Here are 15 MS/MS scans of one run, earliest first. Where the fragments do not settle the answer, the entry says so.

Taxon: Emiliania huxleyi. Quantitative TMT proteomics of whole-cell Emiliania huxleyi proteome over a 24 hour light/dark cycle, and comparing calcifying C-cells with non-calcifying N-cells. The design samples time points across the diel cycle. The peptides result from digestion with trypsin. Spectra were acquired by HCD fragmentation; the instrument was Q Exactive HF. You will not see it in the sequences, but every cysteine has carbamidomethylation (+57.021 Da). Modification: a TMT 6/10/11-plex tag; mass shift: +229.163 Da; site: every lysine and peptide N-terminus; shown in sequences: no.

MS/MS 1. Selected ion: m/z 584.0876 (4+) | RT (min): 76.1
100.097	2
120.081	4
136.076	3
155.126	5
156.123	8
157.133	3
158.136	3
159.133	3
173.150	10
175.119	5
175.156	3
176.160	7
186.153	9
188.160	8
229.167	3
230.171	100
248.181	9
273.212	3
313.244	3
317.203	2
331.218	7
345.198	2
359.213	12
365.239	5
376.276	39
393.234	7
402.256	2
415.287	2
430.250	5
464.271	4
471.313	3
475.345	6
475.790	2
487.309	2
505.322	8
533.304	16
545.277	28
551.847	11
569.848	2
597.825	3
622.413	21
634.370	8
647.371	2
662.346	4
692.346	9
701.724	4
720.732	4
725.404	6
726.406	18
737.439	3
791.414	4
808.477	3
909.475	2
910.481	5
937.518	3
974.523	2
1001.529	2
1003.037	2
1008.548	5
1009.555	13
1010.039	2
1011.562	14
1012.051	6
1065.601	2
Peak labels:
y1 +K	376.276
y2 +E	505.322
y5^2 +EFK	569.848
y6^2 +E	634.370
y10^3	647.371
b1 +Y	393.234
b2 +A	464.271
b4^2 +KE	475.790
b5 +D	1065.601
b5^2	533.304
b6^2 +E	597.825
b7^2 +E	662.346
y2-H2O	487.309
a1	365.239
imm(F)	120.081
imm(Y)	136.076
intact tag	230.171
Interpretation: YAKEDEEFKEK at M+1 (99%)
PTMs: only the fixed ones; Formula: C95[13C]16H174N18[15N]4O31; Monoisotopic mass: 2331.3134 Da; Bonds covered: 8 of 10; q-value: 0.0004

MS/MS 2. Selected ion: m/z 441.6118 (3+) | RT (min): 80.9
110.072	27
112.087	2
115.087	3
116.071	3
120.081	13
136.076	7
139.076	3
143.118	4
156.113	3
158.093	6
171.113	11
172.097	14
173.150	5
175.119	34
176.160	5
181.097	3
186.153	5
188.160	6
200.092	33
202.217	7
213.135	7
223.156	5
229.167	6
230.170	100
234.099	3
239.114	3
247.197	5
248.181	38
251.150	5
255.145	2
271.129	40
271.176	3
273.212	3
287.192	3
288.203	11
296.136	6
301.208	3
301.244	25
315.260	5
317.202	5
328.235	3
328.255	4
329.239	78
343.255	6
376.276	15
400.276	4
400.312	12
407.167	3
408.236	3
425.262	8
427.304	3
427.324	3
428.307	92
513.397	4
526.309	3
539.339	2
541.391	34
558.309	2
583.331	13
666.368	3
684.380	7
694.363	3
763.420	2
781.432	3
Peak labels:
y1 +R	175.119
y2 +I	288.203
y3 +H	425.262
y3^2	213.135
y4 +T	526.309
y5 +G	583.331
y6 +T	684.380
y7 +P	781.432
b1 +V	329.239
b2 +V	428.307
b3 +L	541.391
y1-NH3	158.093
y2-NH3	271.176
y3-NH3	408.236
y4-NH3^2	255.145
y6-H2O	666.368
y7-H2O	763.420
a1	301.244
a2	400.312
a3	513.397
internal HI-CO	223.156
internal TH	239.114
internal HI	251.150
internal GTH	296.136
imm(H)	110.072
imm(R-NH3)	112.087
intact tag	230.170
Interpretation: VVLPTGTHIR at M+1 (99%)
PTMs: only the fixed ones; Formula: C57[13C]4H105N16[15N]O15; Monoisotopic mass: 1320.8081 Da; Bonds covered: 9 of 9; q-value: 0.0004; From protein: Cytochrome c oxidase subunit 2 (cox2, H9LSQ3); Protein's organism: Emiliania huxleyi

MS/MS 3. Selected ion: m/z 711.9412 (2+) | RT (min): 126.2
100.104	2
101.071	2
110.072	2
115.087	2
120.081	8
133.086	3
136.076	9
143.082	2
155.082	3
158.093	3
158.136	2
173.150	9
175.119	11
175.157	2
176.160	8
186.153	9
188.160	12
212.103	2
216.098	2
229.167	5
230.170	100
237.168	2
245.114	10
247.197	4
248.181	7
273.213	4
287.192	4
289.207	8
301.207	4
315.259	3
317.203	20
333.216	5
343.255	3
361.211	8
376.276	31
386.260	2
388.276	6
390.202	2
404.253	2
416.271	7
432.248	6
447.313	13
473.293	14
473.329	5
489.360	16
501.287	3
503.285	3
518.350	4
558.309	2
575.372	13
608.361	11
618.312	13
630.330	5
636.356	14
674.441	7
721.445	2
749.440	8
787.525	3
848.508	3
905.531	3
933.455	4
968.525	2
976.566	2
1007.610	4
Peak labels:
y1 +K	376.276
y2 +A	447.313
y3 +A	518.350
y4 +G	575.372
y5 +V	674.441
y6 +L	787.525
y8 +GY	1007.610
b1 +S	317.203
b2 +V	416.271
b3 +G	473.293
b4 +Y	636.356
b5 +L	749.440
b6 +V	848.508
b7 +G	905.531
b8 +A	976.566
a1	289.207
a2	388.276
a4	608.361
a5	721.445
imm(Y)	136.076
intact tag	230.170
Interpretation: SVGYLVGAAK (99%)
PTMs: only the fixed ones; Formula: C60[13C]8H113N13[15N]2O17; Monoisotopic mass: 1421.8648 Da; Bonds covered: 9 of 9; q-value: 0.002; From protein: Light harvesting protein (Lhcf59, R1BTM8); Protein's organism: Emiliania huxleyi

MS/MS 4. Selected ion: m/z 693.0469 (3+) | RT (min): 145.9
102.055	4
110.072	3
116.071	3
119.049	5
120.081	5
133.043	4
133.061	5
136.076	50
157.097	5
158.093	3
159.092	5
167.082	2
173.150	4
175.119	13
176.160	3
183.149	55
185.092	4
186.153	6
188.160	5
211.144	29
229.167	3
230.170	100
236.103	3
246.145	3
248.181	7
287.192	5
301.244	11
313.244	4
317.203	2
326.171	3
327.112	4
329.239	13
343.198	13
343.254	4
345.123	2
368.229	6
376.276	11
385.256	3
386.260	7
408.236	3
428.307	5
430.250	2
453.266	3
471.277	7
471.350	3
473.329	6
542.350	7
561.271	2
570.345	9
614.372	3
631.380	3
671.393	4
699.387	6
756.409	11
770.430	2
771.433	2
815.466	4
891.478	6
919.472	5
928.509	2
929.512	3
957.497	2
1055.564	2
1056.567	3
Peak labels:
y1 +N	133.061
y2 +I	246.145
y3 +P	343.198
b1 +G	287.192
b3 +PS	471.277
b4 +V	570.345
b5 +E	699.387
b6 +G	756.409
b7 +Y	919.472
y3-NH3	326.171
b3-H2O	453.266
a4	542.350
a5	671.393
a7	891.478
internal PSC-H2O	327.112
internal PSC	345.123
internal CLK	631.380
internal PSCLK	815.466
imm(E)	102.055
imm(C(cam))	133.043
imm(Y)	136.076
intact tag	230.170
Interpretation: GPSVEGYPSCLKPIN at M+1 (99%)
PTMs: only the fixed ones; Formula: C87[13C]8H152N20[15N]2O27S; Monoisotopic mass: 2075.1127 Da; Bonds covered: 9 of 14; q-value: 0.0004; From protein: Uncharacterized protein (EHUX00137_LOCUS42486, R1C5H6); Protein's organism: Emiliania huxleyi

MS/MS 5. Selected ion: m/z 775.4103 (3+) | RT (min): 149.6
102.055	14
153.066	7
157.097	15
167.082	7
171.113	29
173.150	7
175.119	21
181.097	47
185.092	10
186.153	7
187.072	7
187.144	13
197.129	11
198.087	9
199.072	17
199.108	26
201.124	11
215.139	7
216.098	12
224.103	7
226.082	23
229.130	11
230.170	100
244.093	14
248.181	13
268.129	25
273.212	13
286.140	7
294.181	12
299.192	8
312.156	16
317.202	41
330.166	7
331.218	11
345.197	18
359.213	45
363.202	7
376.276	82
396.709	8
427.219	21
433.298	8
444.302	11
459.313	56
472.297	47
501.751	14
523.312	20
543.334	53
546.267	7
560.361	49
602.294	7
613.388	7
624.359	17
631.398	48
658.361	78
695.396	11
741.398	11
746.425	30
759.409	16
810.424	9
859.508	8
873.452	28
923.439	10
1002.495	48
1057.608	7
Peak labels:
y1 +K	376.276
y2 +M[Oxidation]	523.312
y3 +T	624.359
y4 +A	695.396
y5 +D	810.424
b1 +E	359.213
b2 +I	472.297
b3 +A	543.334
b4 +D	658.361
b5 +T	759.409
b6 +N	873.452
b7 +E	1002.495
y2-CH4SO	459.313
y3-CH4SO	560.361
y4-CH4SO	631.398
y5-CH4SO	746.425
y5-H2O^2	396.709
y6-CH4SO	859.508
y8-CH4SO	1057.608
b5-H2O	741.398
a1	331.218
a2	444.302
internal SPT-H2O	268.129
internal SPT	286.140
internal EIS-H2O	312.156
internal EIS	330.166
internal EISP	427.219
imm(E)	102.055
intact tag	230.170
Interpretation: EIADTNEISPTLDATM[Oxidation]K at M+1 (99%)
PTMs: oxidation on M16; Formula: C93[13C]8H169N21[15N]2O36S; Monoisotopic mass: 2322.2030 Da; Bonds covered: 12 of 16; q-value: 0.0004

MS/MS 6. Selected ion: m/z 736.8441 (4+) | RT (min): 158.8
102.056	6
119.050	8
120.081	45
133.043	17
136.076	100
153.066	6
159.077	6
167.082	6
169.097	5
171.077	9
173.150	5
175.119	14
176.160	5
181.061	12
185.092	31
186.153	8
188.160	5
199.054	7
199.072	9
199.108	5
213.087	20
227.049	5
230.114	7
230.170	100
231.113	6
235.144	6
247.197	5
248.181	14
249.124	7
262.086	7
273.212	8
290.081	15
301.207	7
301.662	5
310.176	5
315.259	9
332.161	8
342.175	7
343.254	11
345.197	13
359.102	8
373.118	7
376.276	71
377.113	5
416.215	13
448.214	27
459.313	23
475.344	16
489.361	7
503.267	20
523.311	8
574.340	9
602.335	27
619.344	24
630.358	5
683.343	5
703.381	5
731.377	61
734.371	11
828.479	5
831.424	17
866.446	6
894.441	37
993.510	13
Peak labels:
y1 +K	376.276
y2 +M[Oxidation]	523.311
y3 +C	683.343
y3^2	342.175
y5^2 +PD	448.214
b1 +D	345.197
b3 +TG	503.267
b4 +V	602.335
b5 +E	731.377
b6 +Y	894.441
b7 +V	993.510
y2-CH4SO	459.313
y3-CH4SO	619.344
y3-CH4SO^2	310.176
y4-CH4SO	734.371
y5-CH4SO	831.424
y5-CH4SO^2	416.215
a4	574.340
a5	703.381
a6	866.446
internal TG	159.077
internal PD-CO	185.092
internal TP	199.108
internal PD	213.087
internal TGA	230.114
internal FT-H2O	231.113
internal FT	249.124
internal CE-CO	262.086
internal CE	290.081
internal CES-H2O	359.102
internal PDC	373.118
internal CES	377.113
imm(E)	102.056
imm(F)	120.081
imm(C(cam))	133.043
imm(Y)	136.076
intact tag	230.170
Interpretation: DTGVEYVCESTGAFTTTPDCM[Oxidation]K at M+1 (90%)
PTMs: oxidation on M21; Formula: C118[13C]8H197N27[15N]2O45S3; Monoisotopic mass: 2942.3390 Da; Bonds covered: 10 of 21; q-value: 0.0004; From protein: Glyceraldehyde 3-phosphate dehydrogenase NAD(P) binding domain-containing protein (EMIHUDRAFT_421124, R1F431); Protein's organism: Emiliania huxleyi

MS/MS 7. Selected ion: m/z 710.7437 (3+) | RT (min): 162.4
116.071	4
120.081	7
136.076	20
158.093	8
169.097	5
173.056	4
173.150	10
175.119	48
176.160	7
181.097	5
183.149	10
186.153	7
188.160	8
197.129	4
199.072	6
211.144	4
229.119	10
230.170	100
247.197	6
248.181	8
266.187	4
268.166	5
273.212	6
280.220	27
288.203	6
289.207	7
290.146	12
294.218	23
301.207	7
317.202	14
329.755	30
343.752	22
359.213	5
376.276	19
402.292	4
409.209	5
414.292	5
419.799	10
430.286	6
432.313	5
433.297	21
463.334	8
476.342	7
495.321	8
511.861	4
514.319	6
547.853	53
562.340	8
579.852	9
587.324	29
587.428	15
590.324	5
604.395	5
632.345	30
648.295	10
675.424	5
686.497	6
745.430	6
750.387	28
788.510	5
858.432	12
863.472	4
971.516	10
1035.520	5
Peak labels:
y1 +R	175.119
y2 +D	290.146
y6	648.295
y8 +PL	858.432
y9 +L	971.516
b1 +K	587.428
b1^2	294.218
b2 +V	686.497
b2^2	343.752
b6^2	579.852
y1-NH3	158.093
internal PLG	268.166
intact tag	230.170
Interpretation: KVPM[Oxidation]IDLPLGATEDR at M+1 (98%)
PTMs: oxidation on M4; Formula: C88[13C]8H163N21[15N]2O28S; Monoisotopic mass: 2128.1968 Da; Bonds covered: 7 of 14; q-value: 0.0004; From protein: Mg-protoporphyrin IX chelatase (chlI, Q4G388); Protein's organism: Emiliania huxleyi

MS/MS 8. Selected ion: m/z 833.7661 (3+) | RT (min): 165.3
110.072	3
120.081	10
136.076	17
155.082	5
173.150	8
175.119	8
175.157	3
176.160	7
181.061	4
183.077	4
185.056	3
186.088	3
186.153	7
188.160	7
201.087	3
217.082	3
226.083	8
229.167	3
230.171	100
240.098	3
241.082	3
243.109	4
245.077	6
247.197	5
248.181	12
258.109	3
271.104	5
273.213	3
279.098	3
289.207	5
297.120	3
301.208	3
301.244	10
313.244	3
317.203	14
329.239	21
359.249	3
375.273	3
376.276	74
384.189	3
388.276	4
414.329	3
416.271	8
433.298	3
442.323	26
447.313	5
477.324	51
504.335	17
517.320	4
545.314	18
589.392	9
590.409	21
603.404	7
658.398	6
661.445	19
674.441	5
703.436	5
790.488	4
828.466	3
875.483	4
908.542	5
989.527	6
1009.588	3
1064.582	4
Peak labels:
y1 +K	376.276
y2 +T	477.324
y3 +L	590.409
y4 +A	661.445
y5 +E	790.488
b1 +V	329.239
b2 +I	442.323
b3 +F	589.392
b4 +N	703.436
b6 +GN[Deamidated]	875.483
b7 +N	989.527
y1-NH3	359.249
a1	301.244
a2	414.329
internal EA-H2O	183.077
internal AN	186.088
internal EA	201.087
internal DE-CO	217.082
internal QE-H2O	240.098
internal NQ	243.109
internal DE	245.077
internal QE	258.109
internal YD	279.098
imm(F)	120.081
imm(Y)	136.076
intact tag	230.171
Interpretation: VIFNGN[Deamidated]NYDEANQEALTK (75%) / VIFN[Deamidated]GNNYDEANQEALTK (10%) / VIFNGNN[Deamidated]YDEANQEALTK (5%)

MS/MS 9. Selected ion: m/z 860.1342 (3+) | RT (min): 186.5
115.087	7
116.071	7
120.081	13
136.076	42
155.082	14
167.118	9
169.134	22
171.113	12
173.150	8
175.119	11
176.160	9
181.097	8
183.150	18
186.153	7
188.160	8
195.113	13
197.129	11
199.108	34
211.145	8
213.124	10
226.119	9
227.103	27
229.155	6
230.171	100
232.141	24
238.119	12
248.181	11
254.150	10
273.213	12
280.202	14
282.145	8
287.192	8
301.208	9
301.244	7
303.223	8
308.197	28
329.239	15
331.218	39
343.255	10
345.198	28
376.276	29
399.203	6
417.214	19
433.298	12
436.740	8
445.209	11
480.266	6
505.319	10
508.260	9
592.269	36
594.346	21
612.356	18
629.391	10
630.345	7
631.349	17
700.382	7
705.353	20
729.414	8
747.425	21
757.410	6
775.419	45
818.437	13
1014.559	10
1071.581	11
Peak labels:
y1 +R	175.119
y2 +G	232.141
y3^2 +E	181.097
y6 +GSS	592.269
y7 +I	705.353
y8 +L	818.437
y10 +PV	1014.559
y11 +G	1071.581
b1 +T	331.218
b4 +PPS	612.356
b5 +Y	775.419
b4-H2O	594.346
b5-H2O	757.410
a1	303.223
a5	747.425
internal GPV	254.150
internal PPS	282.145
internal PPL	308.197
internal PPSY	445.209
internal PPLPEP	631.349
imm(Y)	136.076
intact tag	230.171
Interpretation: TPPSYPPLPEPTGPVLIGSSEGR at M+1 (99%)
PTMs: only the fixed ones; Formula: C114[13C]4H186N27[15N]O36; Monoisotopic mass: 2576.3689 Da; Bonds covered: 11 of 22; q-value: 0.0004

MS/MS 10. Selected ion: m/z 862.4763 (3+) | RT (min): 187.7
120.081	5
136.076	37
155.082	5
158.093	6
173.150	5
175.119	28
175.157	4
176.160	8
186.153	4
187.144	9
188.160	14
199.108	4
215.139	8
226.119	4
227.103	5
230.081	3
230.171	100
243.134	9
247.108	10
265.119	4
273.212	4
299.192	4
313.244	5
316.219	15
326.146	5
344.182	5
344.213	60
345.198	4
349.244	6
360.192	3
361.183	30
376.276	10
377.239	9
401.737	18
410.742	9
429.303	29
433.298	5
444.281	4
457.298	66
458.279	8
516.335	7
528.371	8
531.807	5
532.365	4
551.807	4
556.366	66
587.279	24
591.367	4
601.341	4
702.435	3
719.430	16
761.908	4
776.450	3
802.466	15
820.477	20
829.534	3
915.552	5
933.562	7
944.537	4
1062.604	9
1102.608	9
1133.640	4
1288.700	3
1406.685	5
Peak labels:
y1 +R	175.119
y3 +GE	361.183
y5 +PE	587.279
y6 +K	944.537
y8 +SA	1102.608
y8^2	551.807
y9^2 +V	601.341
y10 +S	1288.700
y12^2 +AY	761.908
b1 +N	344.213
b2 +L	457.298
b3 +V	556.366
b4 +Y	719.430
b5 +T	820.477
b6 +L	933.562
b7 +E	1062.604
b8 +A	1133.640
y1-NH3	158.093
b5-H2O	802.466
b6-H2O	915.552
a1	316.219
a2	429.303
a3	528.371
internal TL-CO	187.144
internal PE-CO	199.108
internal TL	215.139
internal PE	227.103
internal LE	243.134
internal YT-H2O	247.108
internal YT	265.119
internal TLE	344.182
internal SAK	516.335
imm(Y)	136.076
intact tag	230.171
Interpretation: NLVYTLEAYSVSAKPEGER at M+1 (99%)
PTMs: only the fixed ones; Formula: C110[13C]8H188N26[15N]2O36; Monoisotopic mass: 2583.3950 Da; Bonds covered: 15 of 18; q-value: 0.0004; From protein: Multifunctional fusion protein (rbcS, Q4G3F3); Protein's organism: Emiliania huxleyi

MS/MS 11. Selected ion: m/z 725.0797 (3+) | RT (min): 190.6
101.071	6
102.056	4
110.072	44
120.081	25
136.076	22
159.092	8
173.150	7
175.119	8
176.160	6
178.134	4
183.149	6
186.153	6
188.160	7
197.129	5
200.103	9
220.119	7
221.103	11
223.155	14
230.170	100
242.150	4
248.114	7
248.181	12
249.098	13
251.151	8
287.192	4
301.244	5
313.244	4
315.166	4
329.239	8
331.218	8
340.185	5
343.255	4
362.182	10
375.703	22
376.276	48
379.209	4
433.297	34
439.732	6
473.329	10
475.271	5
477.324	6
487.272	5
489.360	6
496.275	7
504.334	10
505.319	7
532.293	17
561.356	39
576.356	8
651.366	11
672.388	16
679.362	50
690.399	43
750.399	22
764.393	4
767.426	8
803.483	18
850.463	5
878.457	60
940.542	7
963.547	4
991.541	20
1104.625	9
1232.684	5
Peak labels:
y1 +K	376.276
y2 +G	433.297
y3 +A	504.334
y4 +G	561.356
y5 +E	690.399
y6 +I	803.483
y7 +H	940.542
b1 +T	331.218
b3 +SG	475.271
b4 +G	532.293
b5 +F	679.362
b6 +A	750.399
b7 +Q	878.457
b8 +I	991.541
b9 +I	1104.625
b10 +Q	1232.684
y5-H2O	672.388
a5	651.366
a7	850.463
a8	963.547
internal AQ	200.103
internal HI-CO	223.155
internal QI	242.150
internal HI	251.151
internal IQH	379.209
imm(Q)	101.071
imm(E)	102.056
imm(H)	110.072
imm(F)	120.081
intact tag	230.170
Interpretation: TSGGFAQIIQHIEGAGK at M+1 (99%)
PTMs: only the fixed ones; Formula: C91[13C]8H160N24[15N]2O28; Monoisotopic mass: 2171.2104 Da; Bonds covered: 15 of 16; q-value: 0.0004

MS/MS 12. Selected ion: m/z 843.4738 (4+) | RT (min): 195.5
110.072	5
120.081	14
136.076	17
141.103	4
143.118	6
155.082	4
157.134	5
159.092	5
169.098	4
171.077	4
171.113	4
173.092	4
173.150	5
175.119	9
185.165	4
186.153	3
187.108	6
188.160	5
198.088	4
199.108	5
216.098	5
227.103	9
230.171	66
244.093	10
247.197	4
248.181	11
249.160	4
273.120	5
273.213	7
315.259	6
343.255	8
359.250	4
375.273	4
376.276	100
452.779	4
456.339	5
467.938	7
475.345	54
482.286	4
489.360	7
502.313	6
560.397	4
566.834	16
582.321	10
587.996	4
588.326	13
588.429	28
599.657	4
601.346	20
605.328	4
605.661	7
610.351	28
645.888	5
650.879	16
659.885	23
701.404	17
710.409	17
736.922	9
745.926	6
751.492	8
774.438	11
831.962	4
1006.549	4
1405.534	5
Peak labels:
y1 +K	376.276
y2 +V	475.345
y3 +I	588.429
y4 +Y	751.492
b4^2	452.779
b5^2 +V	502.313
b6^2 +E	566.834
b7^2 +S	610.351
b8^2 +V	659.885
b9^2 +T	710.409
b10^2 +A	745.926
b11^2 +G	774.438
y1-NH3	359.250
b7-H2O^2	601.346
b8-H2O^2	650.879
b9-H2O^2	701.404
b10-H2O^2	736.922
internal GI-CO	143.118
internal TA-H2O	155.082
internal SV-H2O	169.098
internal GI	171.113
internal TA	173.092
internal SV	187.108
internal NT-H2O	198.088
internal NT	216.098
internal DQ	244.093
internal GNT	273.120
imm(Y)	136.076
intact tag	230.171
Interpretation: KTESVESVTAGNTCALVGIDQYIVK at M+1 (98%)
PTMs: only the fixed ones; Formula: C139[13C]12H252N33[15N]3O47S; Monoisotopic mass: 3368.8470 Da; Bonds covered: 12 of 24; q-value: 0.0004

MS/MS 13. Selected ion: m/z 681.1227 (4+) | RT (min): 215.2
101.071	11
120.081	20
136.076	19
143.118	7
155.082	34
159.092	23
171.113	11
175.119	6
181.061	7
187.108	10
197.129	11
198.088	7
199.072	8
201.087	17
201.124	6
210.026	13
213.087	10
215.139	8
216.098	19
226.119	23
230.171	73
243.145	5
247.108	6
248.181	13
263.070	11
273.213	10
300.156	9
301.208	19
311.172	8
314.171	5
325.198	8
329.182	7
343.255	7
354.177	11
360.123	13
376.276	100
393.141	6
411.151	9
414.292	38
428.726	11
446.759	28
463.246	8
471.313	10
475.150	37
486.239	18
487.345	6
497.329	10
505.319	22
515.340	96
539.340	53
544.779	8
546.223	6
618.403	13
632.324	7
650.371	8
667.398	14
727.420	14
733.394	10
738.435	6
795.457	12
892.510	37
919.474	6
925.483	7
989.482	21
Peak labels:
y1 +K	376.276
y2 +Y	539.340
y3 +Q	667.398
y4 +A	738.435
y5 +G	795.457
y6 +P	892.510
y6^2	446.759
b1 +A	301.208
b2 +L	414.292
b3 +T	515.340
b5 +PD	727.420
b7 +M[Oxidation]D	989.482
y3-NH3	650.371
b3-H2O	497.329
b7-CH4SO	925.483
a1	273.213
a3	487.345
internal VA-CO	143.118
internal PG	155.082
internal VA	171.113
internal LT-H2O	197.129
internal SQ-H2O	198.088
internal AE	201.087
internal IS	201.124
internal PD	213.087
internal LT	215.139
internal SQ	216.098
internal PGA	226.119
internal DM[Oxidation]	263.070
internal VAE	300.156
internal ISQ-H2O	311.172
internal DVV	314.171
internal ISQ	329.182
internal PGAQ	354.177
internal PDM[Oxidation]	360.123
internal PDM[Oxidation]D	475.150
imm(Q)	101.071
imm(Y)	136.076
intact tag	230.171
Interpretation: ALTPDM[Oxidation]DVVAEISQLPGAQYK at M+1 (99%)
PTMs: oxidation on M6; Formula: C115[13C]8H200N26[15N]2O38S; Monoisotopic mass: 2719.4508 Da; Bonds covered: 11 of 20; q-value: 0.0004

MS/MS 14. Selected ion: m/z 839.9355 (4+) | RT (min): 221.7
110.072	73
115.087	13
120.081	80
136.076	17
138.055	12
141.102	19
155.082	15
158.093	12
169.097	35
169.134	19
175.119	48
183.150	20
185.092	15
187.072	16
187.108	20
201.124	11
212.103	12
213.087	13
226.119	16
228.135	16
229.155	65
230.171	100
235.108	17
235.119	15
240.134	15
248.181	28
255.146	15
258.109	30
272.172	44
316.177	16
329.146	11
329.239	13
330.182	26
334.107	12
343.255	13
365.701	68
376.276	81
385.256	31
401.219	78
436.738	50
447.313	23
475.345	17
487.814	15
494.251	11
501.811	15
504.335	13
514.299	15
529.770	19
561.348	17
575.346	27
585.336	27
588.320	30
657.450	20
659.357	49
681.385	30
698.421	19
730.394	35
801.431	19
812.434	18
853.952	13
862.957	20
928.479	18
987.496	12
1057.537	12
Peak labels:
y1 +R	175.119
y2 +P	272.172
y3 +L	385.256
y4 +E	514.299
y5 +A	585.336
y6 +L	698.421
b4	588.320
b5 +A	659.357
b6 +A	730.394
b7 +A	801.431
b9 +AD	987.496
y1-NH3	158.093
y2-NH3	255.146
internal GAV	228.135
internal PAA	240.134
internal AAD	258.109
internal AAAD	329.146
internal DAM[Oxidation]	334.107
intact tag	230.171
Interpretation: AASEAAAADAM[Oxidation]VVDGEGGGAVSPAATALLAELPR at M+2 (90%)
PTMs: oxidation on M11; Formula: C139[13C]4H237N38[15N]O51S; Monoisotopic mass: 3353.6976 Da; Bonds covered: 11 of 33; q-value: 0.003

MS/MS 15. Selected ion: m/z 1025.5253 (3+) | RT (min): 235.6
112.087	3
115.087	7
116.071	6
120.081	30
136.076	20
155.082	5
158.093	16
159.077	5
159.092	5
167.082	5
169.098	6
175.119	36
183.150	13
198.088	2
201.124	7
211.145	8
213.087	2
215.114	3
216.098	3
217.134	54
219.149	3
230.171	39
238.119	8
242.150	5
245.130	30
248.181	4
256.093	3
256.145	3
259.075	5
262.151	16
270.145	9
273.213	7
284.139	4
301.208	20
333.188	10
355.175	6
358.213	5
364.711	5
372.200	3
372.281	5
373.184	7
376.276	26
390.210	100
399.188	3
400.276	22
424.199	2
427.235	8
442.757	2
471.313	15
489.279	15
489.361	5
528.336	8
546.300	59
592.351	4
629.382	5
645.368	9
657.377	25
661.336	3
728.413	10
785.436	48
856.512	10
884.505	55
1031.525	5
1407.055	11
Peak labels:
y1 +R	175.119
y2 +S	262.151
y3 +A	333.188
y4 +G	390.210
y5 +V	489.279
y6 +G	546.300
y7 +V	645.368
b1 +A	301.208
b2 +V	400.276
b3 +A	471.313
b4 +G	528.336
b5 +E	657.377
b6 +A	728.413
b7 +G	785.436
b8 +V	884.505
y1-NH3	158.093
y4-H2O	372.200
y4-NH3	373.184
a1	273.213
a2	372.281
a5	629.382
a8	856.512
internal SA	159.077
internal ASG-H2O	198.088
internal IS	201.124
internal ASG	216.098
internal PF-CO	217.134
internal PF	245.130
internal PFI	358.213
imm(R-NH3)	112.087
imm(F)	120.081
intact tag	230.171
Interpretation: AVAGEAGVPFISASGSEFVEM[Oxidation]FVGVGASR at M+1 (98%)
PTMs: oxidation on M21; Formula: C134[13C]4H214N33[15N]O43S; Monoisotopic mass: 3072.5429 Da; Bonds covered: 15 of 28; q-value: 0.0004